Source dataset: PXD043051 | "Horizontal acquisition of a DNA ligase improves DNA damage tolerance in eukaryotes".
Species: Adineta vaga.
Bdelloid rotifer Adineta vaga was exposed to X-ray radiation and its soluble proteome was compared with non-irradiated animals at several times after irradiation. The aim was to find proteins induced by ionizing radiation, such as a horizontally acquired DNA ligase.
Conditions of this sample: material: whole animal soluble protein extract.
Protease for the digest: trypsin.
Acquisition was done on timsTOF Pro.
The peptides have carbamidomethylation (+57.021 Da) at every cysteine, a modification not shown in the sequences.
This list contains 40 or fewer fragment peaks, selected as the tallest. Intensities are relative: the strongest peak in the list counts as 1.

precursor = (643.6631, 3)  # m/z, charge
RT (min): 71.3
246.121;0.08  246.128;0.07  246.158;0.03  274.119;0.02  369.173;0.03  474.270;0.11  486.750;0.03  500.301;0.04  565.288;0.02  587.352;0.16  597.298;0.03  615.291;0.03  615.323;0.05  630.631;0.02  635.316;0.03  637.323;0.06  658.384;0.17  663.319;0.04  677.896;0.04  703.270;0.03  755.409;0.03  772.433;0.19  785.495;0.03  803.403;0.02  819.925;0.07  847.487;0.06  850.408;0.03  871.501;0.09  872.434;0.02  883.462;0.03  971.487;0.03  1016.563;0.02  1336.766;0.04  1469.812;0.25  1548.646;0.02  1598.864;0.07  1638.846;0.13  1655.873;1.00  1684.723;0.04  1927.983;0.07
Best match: SWGEDQLNKVNALLDAR (0.99)
Formula: C83H133N25O28; Calculated mass: 1927.9752 Da; Mass error: -4.0 ppm; Matched intensity: 74%; Measured neutral mass: 1927.967 Da; Residues the ladder does not order: S1-W2, L7-N8, L14-D15, A16-R17
Annotated peaks: 246.16 y2, 274.12 b2, 474.27 y4, 500.30 y9²⁺, 587.35 y5, 658.38 y6, 677.90 y12²⁺, 703.27 b6, 755.41 y7-NH3, 772.43 y7, 819.93 y15-NH3²⁺, 871.50 y8, 1336.77 y12-H2O, 1469.81 y13, 1598.86 y14, 1638.85 y15-NH3, 1655.87 y15